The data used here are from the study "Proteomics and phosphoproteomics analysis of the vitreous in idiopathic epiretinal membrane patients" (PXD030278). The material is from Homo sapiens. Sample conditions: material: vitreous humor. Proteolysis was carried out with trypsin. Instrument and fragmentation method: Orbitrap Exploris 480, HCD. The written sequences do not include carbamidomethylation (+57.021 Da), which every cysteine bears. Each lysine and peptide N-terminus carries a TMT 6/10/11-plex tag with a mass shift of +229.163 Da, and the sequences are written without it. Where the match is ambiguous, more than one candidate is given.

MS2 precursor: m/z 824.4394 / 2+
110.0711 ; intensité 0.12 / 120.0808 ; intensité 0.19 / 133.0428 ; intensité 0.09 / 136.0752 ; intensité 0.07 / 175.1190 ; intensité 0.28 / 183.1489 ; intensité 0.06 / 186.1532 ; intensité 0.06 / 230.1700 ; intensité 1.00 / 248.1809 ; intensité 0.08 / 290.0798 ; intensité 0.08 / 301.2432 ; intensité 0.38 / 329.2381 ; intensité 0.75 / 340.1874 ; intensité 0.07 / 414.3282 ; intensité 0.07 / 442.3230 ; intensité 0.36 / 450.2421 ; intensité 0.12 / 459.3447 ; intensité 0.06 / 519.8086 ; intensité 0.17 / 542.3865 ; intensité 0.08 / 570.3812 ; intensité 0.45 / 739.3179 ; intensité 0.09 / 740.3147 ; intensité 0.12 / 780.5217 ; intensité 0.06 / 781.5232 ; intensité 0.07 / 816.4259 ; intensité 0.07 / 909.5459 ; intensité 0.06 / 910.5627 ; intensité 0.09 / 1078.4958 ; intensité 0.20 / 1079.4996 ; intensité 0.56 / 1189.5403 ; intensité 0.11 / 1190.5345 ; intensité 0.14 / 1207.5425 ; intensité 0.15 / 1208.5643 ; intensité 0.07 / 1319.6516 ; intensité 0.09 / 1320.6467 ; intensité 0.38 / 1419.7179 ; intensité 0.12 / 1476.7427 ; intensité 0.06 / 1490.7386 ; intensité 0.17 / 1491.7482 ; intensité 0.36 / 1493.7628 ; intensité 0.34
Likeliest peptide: VIQPIECEFQR (99%)
Elemental formula: C70[13C]4H119N18[15N]O21S | Error: -0.6 ppm | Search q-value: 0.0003 | Protein match: Follistatin-related protein 5 (FSTL5, Q8N475) | Residues: 464-474 | Protein's organism: Homo sapiens | Residues the ladder does not order: P4-I5, C7-E8, F9-Q10
Identified fragments:
F immonium 120.0808
C(cam) immonium 133.0428
y1 175.1190
tag ion 230.1700
EC internal 290.0798
a1 301.2432
b1 329.2381
PIE internal 340.1874
a2 414.3282
b2 442.3230
y3 450.2421
a3 542.3865
b3 570.3812
y5 739.3179
b5 780.5217
y8 1078.4958
y9-17 1189.5403
y9-17 isotope 1190.5345
y10 1319.6516